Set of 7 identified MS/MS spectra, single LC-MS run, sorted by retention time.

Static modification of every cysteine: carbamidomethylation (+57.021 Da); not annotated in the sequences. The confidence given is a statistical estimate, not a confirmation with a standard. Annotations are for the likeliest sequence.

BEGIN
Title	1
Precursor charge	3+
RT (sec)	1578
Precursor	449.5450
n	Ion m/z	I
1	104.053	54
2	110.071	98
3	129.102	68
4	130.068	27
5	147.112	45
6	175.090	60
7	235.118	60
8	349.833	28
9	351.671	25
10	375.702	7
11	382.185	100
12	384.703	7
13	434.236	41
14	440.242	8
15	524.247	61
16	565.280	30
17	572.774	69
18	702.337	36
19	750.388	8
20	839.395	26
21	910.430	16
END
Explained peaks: immonium M = 104.053, immonium H = 110.071, a2 = 175.090, int PH = 235.118, y9+++ = 349.833, y6++ = 351.671, y10+++ = 382.185, y4 = 434.236, y9++ = 524.247, y5 = 565.280, y10++ = 572.774, y6 = 702.337, y7 = 839.395, y8 = 910.430
Top candidate: MAPHAHHMGTTR
Est. probability: 99%
Cleavages seen: 7 of 11

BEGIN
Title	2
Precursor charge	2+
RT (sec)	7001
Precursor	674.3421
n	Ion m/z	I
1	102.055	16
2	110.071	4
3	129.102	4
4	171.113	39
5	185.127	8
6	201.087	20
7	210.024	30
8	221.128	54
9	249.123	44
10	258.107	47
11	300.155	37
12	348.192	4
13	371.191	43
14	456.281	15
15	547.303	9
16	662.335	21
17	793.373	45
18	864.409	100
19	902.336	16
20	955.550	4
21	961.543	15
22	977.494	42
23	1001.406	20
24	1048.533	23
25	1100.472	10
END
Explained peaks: immonium E = 102.055, y1-H2O = 129.102, b2 = 171.113, int AL = 185.127, int EA = 201.087, int GEA = 258.107, b3 = 300.155, b4 = 371.191, y5 = 547.303, y6 = 662.335, y7 = 793.373, y8 = 864.409, y9 = 977.494, y10 = 1048.533
Top candidate: LGEALAMDATVEK
Est. probability: 99%
Cleavages seen: 7 of 12

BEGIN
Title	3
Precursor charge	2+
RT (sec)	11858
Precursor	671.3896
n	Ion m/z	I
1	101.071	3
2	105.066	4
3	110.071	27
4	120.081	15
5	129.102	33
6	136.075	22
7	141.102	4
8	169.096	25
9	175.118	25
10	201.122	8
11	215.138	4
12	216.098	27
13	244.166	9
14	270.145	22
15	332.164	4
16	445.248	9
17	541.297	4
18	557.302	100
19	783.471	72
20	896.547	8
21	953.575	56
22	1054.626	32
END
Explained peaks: y1 = 175.118, int SL = 201.122, int LT = 215.138, b3-H2O = 270.145, b6-H2O = 541.297, y5 = 557.302, y7 = 783.471, y8 = 896.547, y9 = 953.575, y10 = 1054.626
Top candidate: SSLTGLLLPLGDR
Est. probability: 99%
Cleavages seen: 6 of 12

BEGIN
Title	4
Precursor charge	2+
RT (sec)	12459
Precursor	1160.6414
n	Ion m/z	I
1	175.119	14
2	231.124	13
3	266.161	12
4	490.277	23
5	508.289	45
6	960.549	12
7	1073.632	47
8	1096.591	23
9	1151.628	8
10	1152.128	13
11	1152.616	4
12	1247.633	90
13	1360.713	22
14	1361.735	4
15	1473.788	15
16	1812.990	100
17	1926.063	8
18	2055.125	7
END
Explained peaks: y1 = 175.119, b2 = 266.161, b4-H2O = 490.277, b4 = 508.289, b8 = 960.549, b9 = 1073.632, y20++ = 1096.591, p-H2O++ = 1151.628, p-NH3++ = 1152.128, y12 = 1247.633, y13 = 1360.713, y14 = 1473.788, y17 = 1812.990, y18 = 1926.063, y19 = 2055.125
Top candidate: KHELPLELLPNGFSLSAAIDR
Est. probability: 90%
Cleavages seen: 8 of 20

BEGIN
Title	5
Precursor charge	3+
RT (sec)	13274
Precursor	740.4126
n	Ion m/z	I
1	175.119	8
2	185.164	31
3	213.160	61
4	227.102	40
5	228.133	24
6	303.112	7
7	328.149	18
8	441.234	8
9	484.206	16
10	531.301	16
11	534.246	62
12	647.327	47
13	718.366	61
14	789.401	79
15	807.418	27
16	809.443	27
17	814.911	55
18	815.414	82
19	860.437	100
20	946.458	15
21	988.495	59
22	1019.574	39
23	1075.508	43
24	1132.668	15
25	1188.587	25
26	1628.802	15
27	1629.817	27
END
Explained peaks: y1 = 175.119, a2 = 185.164, b2 = 213.160, int PE = 227.102, int VQ = 228.133, int PEGAE = 484.206, y4 = 534.246, y5 = 647.327, y6 = 718.366, y7 = 789.401, b8 = 809.443, y8 = 860.437, y9 = 988.495, b10 = 1019.574, b11 = 1132.668
Top candidate: IVLPEGAEPLLVQAAAICQAR
Est. probability: 99%
Cleavages seen: 11 of 20

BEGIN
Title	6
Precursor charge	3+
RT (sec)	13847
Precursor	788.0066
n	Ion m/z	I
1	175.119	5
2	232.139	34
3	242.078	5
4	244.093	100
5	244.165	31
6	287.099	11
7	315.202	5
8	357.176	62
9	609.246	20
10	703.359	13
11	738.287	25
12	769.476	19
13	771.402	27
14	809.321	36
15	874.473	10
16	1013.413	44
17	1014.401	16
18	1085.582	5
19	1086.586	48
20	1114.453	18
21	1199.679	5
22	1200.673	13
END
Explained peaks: y1 = 175.119, y2 = 232.139, b3 = 287.099, y5 = 609.246, y6 = 738.287, y7 = 809.321, y9 = 1013.413, y10 = 1114.453
Top candidate: DNGVDAVEVADYTGFAEMMDGR
Est. probability: 85%
Cleavages seen: 8 of 21

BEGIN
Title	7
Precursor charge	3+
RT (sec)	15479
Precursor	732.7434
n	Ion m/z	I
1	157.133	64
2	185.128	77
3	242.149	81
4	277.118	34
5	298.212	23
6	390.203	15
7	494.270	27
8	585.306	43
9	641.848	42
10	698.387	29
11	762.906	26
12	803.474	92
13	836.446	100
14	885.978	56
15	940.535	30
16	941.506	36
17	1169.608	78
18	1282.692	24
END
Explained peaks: a2 = 157.133, b2 = 185.128, int LQ = 242.149, int FE = 277.118, b3 = 298.212, int FEL = 390.203, y4 = 494.270, y11++ = 585.306, y12++ = 641.848, y13++ = 698.387, y14++ = 762.906, y7 = 803.474, y15++ = 836.446, y16++ = 885.978, y8 = 940.535, y11 = 1169.608, y12 = 1282.692
Top candidate: ALLQVFELLGGDHPLVGVYR
Est. probability: 99%
Cleavages seen: 11 of 19

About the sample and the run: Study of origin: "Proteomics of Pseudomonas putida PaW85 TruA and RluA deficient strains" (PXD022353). This one is from Pseudomonas putida KT2440. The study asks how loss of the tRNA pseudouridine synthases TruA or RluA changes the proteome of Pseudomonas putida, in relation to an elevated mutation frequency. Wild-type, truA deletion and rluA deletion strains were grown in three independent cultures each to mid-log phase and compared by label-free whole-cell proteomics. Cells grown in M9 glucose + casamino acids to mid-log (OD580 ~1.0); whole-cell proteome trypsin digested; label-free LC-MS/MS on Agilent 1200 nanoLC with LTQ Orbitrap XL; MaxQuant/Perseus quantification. Experimental condition: strain: PaW85 (KT2440 isogenic); material: whole cells; genotype: wild type; medium: M9 glucose + casamino acids; time: mid-log phase. The peptides result from digestion with trypsin. Data were collected on LTQ Orbitrap XL.